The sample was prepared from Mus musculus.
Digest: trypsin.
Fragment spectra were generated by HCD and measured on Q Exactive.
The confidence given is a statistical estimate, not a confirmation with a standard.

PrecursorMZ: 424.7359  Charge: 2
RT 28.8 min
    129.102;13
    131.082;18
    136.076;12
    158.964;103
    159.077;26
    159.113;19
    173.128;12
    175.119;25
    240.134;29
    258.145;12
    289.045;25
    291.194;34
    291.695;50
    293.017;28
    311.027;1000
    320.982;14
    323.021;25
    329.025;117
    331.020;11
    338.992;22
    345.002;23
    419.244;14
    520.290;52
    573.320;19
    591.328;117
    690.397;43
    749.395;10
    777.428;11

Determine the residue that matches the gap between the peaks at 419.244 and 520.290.
The match is threonine (T): gap 101.046, residue mass 101.048.

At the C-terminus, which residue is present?
Arginine, R.

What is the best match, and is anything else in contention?
ASVATLMR
Est. probability: 0.99

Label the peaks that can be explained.
- a2, 131.08
- b2, 159.08
- y1, 175.12
- b3-H2O, 240.13
- b3, 258.15
- y3, 419.24
- y4, 520.29
- y5-H2O, 573.32
- y5, 591.33
- y6, 690.40
- y7, 777.43

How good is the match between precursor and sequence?
The calculated m/z equals 424.7366; accordingly, the error equals -1.6 ppm.

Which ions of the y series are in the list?
y1, y3, y4, y5, y6 and y7.

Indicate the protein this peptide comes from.
Unconventional myosin-Ib (Myo1b, P46735), residues 576 to 583.